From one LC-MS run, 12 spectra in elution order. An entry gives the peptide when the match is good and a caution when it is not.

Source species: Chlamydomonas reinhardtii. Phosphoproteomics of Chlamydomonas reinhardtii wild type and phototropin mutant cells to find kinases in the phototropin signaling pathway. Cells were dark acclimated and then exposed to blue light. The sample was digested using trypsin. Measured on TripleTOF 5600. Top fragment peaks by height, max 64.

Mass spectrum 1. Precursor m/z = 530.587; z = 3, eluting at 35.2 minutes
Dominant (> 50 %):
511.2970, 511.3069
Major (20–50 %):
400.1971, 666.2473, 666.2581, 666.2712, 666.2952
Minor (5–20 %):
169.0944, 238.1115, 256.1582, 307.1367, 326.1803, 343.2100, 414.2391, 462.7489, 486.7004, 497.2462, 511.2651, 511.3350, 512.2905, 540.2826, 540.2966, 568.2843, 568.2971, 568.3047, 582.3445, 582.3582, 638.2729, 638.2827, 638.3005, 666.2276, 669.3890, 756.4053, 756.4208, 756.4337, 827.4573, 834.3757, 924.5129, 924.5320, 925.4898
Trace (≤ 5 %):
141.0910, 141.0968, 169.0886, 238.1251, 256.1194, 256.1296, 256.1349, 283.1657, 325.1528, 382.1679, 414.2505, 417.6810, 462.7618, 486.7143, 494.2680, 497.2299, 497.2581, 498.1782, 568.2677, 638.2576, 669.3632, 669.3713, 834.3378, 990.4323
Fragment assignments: 343.2100 y3 +PAR | 414.2505 y4 +A | 511.2970 y5 +P | 256.1582 y5^2 | 582.3445 y6 +A | 669.3713 y7 +S | 756.4053 y8 +S | 827.4573 y9 +A | 924.5129 y10 +P | 462.7489 y10^2 | 498.1782 b4 | 666.2581 b6 +PA | 382.1679 b7^2 +P | 834.3378 b8 +A | 417.6810 b8^2 | 326.1803 y3-NH3 | 494.2680 y5-NH3 | 400.1971 b4-H3PO4 | 497.2462 b5-H3PO4 | 568.2843 b6-H3PO4 | 638.2729 a6 | 256.1296 int(PAS)
What it could be:
* RSSS(+79.97)PAPASSAPAPAR, probability 60%
* RSS(+79.97)SPAPASSAPAPAR, probability 20%
* RS(+79.97)SSPAPASSAPAPAR, probability 15%
The doubt is over which residue is modified.
Observed mass: 1588.739 Da

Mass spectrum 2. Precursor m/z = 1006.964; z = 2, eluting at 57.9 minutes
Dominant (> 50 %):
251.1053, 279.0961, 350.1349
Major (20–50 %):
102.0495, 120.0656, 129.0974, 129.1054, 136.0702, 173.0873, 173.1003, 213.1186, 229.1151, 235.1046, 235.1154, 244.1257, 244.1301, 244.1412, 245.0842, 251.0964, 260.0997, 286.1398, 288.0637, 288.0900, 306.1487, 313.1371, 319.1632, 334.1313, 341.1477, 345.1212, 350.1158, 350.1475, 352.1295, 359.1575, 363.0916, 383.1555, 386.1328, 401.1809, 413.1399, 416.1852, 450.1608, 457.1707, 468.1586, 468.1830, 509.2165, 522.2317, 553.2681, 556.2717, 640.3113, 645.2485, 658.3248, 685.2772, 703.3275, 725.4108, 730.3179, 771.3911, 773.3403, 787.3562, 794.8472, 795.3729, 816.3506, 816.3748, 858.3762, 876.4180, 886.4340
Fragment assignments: 120.0656 y1 +T | 244.1301 b3 +VGS | 359.1575 b4 +D | 816.3748 b9 | 794.8472 b16^2 | 341.1477 b4-H2O | 685.2772 b8-H2O
What it could be:
* VGSDGSAELKEDDGIDYAAT, probability 75%
Observed mass: 2011.913 Da

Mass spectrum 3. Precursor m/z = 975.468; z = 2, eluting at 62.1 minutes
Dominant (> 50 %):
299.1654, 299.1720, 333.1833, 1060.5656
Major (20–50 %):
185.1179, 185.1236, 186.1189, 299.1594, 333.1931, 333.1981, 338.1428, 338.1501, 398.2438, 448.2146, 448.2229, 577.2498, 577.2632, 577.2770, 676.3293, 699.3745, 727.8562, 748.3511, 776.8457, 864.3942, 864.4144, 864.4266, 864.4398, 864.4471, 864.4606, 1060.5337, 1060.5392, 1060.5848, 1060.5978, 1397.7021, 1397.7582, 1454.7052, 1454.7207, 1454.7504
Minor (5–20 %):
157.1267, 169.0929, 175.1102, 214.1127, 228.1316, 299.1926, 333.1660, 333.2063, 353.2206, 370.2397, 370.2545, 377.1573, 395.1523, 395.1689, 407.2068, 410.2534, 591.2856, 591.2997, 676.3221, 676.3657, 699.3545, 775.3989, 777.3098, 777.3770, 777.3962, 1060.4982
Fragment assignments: 333.1833 y3 +TGR | 448.2146 y4 +D | 577.2632 y5 +E | 676.3293 y6 +V | 777.3770 y7 +T | 864.4144 y8 +S | 1060.5337 y10 +PV | 776.8457 y16^2 | 299.1720 b3 +ALN | 398.2438 b4 +V | 1454.7052 y16-H3PO4 | 727.8562 y16-H3PO4^2
What it could be:
* ALNVGPGGGS(+79.97)PVSTVEDTGR, probability 90%
Modified residues: phosphorylation on S10
Monoisotopic mass: 1948.8891 Da
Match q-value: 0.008
Protein match: Putative D-lactate dehydrogenase (CHLRE_07g324550v5, B0LUZ5)
Observed mass: 1948.921 Da

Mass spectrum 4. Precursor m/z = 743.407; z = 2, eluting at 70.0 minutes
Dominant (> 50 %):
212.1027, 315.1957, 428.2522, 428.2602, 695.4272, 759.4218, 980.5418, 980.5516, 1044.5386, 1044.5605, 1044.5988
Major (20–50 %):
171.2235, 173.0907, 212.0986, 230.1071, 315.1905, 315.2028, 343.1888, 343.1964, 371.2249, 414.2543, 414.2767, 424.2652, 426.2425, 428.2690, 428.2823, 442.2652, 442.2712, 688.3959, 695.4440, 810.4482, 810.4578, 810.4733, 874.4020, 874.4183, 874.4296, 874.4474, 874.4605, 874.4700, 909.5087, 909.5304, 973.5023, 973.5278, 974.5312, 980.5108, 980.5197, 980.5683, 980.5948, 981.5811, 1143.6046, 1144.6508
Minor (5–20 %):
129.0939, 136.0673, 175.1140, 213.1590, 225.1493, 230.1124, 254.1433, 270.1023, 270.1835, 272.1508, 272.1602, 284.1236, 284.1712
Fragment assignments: 428.2602 y4 | 759.4218 y7 +AM(+15.99)I | 874.4474 y8 +D | 973.5023 y9 +V | 1044.5605 y10 +A | 1143.6046 y11 +V | 173.0907 b2 +AT | 230.1124 b3 +G | 343.1964 b4 +L | 442.2652 b5 +V | 810.4482 y8-CH4SO | 909.5087 y9-CH4SO | 980.5516 y10-CH4SO | 212.1027 b3-H2O | 315.2028 a4 | 272.1602 int(TGL) | 371.2249 int(TGLV)
What it could be:
* ATGLVAVDAM(+15.99)IPVGR, probability 99%
Modified residues: oxidation on M10
Monoisotopic mass: 1484.8021 Da
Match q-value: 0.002
Protein match: ATP synthase subunit alpha, chloroplastic (atpA, P26526)
Observed mass: 1484.799 Da

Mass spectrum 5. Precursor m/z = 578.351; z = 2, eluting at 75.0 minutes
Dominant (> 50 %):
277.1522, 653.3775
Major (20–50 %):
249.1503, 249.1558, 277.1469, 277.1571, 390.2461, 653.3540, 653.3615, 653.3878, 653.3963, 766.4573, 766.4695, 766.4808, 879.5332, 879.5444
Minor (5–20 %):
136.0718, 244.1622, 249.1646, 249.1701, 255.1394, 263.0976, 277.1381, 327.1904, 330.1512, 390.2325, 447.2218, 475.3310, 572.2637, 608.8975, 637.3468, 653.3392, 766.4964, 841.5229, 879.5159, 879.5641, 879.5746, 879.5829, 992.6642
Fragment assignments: 653.3775 y6 | 327.1904 y6^2 | 766.4573 y7 +L | 879.5444 y8 +L | 277.1571 b2 +YL | 390.2325 b3 +L | 249.1558 a2
What it could be:
* YLLLPVNAPR, probability 60%
Observed mass: 1154.687 Da

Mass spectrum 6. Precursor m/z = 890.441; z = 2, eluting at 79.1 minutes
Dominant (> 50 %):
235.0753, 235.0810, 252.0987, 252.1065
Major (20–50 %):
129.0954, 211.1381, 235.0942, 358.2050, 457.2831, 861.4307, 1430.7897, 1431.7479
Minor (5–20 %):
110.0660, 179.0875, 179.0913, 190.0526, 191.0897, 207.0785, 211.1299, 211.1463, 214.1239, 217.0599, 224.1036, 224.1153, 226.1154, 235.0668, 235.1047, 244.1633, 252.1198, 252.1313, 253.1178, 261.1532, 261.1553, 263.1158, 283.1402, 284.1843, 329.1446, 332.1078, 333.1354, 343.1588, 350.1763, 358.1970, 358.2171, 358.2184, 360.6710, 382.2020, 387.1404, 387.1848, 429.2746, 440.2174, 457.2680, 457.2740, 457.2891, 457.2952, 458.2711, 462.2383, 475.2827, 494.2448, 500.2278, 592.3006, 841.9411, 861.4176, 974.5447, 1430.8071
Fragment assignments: 261.1553 y2 +NK | 475.2827 y4 +TL | 252.1065 b2 +NH | 462.2383 b4 +PL | 457.2740 y4-H2O | 861.4176 y8-H3PO4 | 1430.7897 y13-H3PO4 | 235.0810 b2-NH3 | 224.1153 a2 | 457.2831 int(PLFV)
What it could be:
* NHPLFVIGS(+79.97)METLNK, probability 35%
* NHPLFVIGSMET(+79.97)LNK, probability 25%
The doubt is over which residue is modified.
Observed mass: 1778.867 Da

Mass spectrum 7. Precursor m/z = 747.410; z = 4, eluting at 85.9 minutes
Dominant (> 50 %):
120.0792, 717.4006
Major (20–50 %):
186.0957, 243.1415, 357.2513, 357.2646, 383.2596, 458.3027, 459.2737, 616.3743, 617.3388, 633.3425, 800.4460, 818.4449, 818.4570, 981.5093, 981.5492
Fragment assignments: 357.2513 y3 +PLK | 458.3027 y4 +T | 616.3743 y6 +GT | 717.4006 y7 +T | 818.4570 y8 +T | 981.5093 y9 +Y | 243.1415 b4^2 | 818.4449 b15^2 | 800.4460 y8-H2O | 120.0792 imm. F
What it could be:
* EIKNGRLAM(+15.99)LAFAGFIGQAYTTGTTPLK at M+1, probability 80%
Observed mass: 2985.611 Da (M+1 peak)

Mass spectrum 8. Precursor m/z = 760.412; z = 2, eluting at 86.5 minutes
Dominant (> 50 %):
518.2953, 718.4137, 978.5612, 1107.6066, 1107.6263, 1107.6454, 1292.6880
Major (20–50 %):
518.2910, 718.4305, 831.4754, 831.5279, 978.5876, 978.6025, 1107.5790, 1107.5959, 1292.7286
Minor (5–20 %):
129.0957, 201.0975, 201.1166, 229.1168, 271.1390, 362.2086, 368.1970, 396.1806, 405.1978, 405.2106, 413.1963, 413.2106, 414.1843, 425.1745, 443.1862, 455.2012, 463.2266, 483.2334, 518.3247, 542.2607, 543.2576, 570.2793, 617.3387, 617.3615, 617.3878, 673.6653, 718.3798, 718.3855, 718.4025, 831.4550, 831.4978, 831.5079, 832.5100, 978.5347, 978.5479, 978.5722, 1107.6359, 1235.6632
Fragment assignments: 405.2106 y3 +TER | 518.2953 y4 +L | 617.3615 y5 +V | 718.4137 y6 +T | 831.4978 y7 +L | 978.5612 y8 +F | 1107.6066 y9 +E | 1235.6632 y10 +Q | 1292.6880 y11 +G | 413.2106 b5 | 542.2607 b6 +E | 362.2086 int(FLT)
What it could be:
* GAVGQEFLTVLTER, probability 99%
Modified residues: none
Monoisotopic mass: 1518.8042 Da
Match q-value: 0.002
Protein match: aspartate-semialdehyde dehydrogenase (CHLRE_09g389689v5, A8J173)
Observed mass: 1518.809 Da

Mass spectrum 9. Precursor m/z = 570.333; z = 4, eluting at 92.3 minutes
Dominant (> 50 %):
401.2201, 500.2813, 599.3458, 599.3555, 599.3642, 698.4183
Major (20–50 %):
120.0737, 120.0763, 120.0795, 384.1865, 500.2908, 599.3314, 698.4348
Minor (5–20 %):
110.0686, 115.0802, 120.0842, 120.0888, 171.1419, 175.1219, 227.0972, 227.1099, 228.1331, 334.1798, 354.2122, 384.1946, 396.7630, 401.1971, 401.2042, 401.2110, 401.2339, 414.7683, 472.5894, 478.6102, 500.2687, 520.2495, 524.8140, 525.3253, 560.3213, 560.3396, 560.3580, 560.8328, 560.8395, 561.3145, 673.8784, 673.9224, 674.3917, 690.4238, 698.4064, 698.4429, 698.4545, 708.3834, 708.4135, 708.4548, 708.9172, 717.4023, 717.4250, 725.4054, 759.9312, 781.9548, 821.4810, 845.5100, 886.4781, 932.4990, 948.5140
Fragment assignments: 175.1219 y1 +R | 401.2110 y3 +PE | 500.2813 y4 +V | 599.3555 y5 +V | 698.4183 y6 +V | 354.2122 b6^2 | 524.8140 b9^2 +LLD | 560.3213 b10^2 +A | 717.4023 b13^2 +LNS | 478.6102 b13^3 | 384.1865 y3-NH3 | 708.4135 b13-H2O^2 | 110.0686 imm. H | 120.0795 imm. F | 708.9172 b13-H2O^2 13C
What it could be:
* KIQVHTLLDALNSFVVVPER, probability 90%
Modified residues: none
Monoisotopic mass: 2277.2845 Da
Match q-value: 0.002
Observed mass: 2277.303 Da

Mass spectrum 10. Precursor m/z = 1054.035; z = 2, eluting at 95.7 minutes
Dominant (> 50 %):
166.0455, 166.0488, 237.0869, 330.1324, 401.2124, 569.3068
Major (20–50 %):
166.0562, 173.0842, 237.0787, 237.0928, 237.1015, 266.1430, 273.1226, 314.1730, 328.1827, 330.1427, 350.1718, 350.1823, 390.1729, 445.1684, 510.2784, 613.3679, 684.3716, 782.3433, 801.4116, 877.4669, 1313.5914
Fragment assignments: 166.0562 y1 +M(+15.99) | 237.0928 y2 +A | 350.1718 y3 +L | 877.4669 y8 | 273.1226 b3 +NSA | 330.1427 b4 +G | 1313.5914 b14-H2O | 314.1730 int(VDV)
What it could be:
* NSAGVISNDPAGFTIVDVLAM(+15.99), probability 75%
Observed mass: 2106.055 Da

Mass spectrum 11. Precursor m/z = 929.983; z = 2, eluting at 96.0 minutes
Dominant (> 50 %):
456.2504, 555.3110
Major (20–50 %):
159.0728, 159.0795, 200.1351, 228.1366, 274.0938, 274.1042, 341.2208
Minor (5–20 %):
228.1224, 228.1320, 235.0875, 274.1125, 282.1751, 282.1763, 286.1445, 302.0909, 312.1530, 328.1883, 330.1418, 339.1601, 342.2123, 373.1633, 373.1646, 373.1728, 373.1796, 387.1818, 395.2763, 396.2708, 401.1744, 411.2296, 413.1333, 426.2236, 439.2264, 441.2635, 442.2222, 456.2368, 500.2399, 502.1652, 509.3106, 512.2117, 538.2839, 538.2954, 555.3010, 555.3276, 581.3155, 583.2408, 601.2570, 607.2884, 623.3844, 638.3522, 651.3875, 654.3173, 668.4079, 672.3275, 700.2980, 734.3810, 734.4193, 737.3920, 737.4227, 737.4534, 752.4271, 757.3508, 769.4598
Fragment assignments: 228.1320 b2 +NL | 341.2208 b3 +L | 456.2504 b4 +D | 555.3110 b5 +V | 668.4079 b6 +I | 769.4598 b7 +T | 274.1042 y3-H2O | 373.1728 y4-H2O | 439.2264 b4-NH3 | 538.2839 b5-NH3 | 651.3875 b6-NH3 | 752.4271 b7-NH3 | 328.1883 int(LDV)
What it could be:
* NLLDVITVAEADDVVGTD, probability 55%
Observed mass: 1857.951 Da

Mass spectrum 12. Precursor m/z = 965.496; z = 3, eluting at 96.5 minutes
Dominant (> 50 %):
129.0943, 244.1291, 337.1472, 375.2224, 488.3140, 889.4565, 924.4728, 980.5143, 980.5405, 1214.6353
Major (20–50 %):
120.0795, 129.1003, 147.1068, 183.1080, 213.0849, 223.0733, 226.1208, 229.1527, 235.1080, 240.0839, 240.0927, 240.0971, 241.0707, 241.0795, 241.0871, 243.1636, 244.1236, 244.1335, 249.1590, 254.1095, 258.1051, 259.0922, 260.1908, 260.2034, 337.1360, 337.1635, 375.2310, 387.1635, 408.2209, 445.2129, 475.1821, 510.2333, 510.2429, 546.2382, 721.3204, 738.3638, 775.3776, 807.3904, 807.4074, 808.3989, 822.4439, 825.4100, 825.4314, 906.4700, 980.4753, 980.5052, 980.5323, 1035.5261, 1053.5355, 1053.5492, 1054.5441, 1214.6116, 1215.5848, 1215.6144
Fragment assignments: 375.2224 y3 +DKL | 488.3140 y4 +L | 822.4439 y7 +NGY | 980.5052 y9 +GT | 1214.6116 y11 +YA | 1035.5261 y19^2 | 226.1208 b2 +QP | 738.3638 b7 | 825.4100 b8 +S | 924.4728 b9 +V | 1053.5355 b10 +E | 337.1472 b3-NH3 | 510.2333 b5-H2O | 807.4074 b8-H2O | 808.3989 b8-NH3 | 906.4700 b9-H2O | 1054.5441 b10 13C | 1215.6144 y11 13C
What it could be:
* QPQSSPLSVEEQVASLYAGTNGYLDKL, probability 90%
Modified residues: none
Monoisotopic mass: 2893.4345 Da
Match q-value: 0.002
Protein match: ATP synthase subunit alpha, chloroplastic (atpA, P26526)
Observed mass: 2893.466 Da